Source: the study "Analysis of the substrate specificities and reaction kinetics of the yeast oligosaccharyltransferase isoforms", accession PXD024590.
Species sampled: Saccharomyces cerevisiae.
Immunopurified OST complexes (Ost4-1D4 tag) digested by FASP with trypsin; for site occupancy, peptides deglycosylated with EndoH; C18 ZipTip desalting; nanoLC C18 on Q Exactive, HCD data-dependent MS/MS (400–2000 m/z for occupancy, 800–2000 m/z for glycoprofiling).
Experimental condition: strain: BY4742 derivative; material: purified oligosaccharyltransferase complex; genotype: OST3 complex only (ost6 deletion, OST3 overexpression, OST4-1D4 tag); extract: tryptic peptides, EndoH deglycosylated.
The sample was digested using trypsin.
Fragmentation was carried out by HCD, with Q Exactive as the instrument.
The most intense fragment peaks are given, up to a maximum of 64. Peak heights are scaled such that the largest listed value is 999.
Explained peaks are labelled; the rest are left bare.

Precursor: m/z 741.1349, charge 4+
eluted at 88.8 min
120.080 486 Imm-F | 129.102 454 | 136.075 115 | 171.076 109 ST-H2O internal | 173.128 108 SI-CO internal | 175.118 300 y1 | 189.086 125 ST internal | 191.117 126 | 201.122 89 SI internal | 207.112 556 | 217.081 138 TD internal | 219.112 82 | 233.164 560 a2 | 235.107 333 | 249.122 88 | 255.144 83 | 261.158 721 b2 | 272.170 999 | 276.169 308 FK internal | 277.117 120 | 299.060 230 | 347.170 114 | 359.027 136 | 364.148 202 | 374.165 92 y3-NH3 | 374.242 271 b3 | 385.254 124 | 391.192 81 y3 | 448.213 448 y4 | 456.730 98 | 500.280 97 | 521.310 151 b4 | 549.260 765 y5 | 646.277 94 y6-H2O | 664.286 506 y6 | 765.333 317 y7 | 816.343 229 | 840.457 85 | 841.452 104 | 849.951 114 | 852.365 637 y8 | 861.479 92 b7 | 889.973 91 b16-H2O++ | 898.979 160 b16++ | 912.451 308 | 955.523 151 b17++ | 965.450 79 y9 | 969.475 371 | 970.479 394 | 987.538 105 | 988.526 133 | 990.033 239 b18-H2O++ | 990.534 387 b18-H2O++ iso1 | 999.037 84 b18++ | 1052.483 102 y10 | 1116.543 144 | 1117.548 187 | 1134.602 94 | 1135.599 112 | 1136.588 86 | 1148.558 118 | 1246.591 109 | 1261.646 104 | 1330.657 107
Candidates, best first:
  LFIFKPN(deam)SPSILDHSVISISTDTGSER	95%
Modifications: deamidation on N7
Calculated mass: 2960.5131 Da
Error: -0.9 ppm
Matched intensity: 53%
Residues the ladder does not order: L1-F2, K5-N7, S8-V16, S25-E26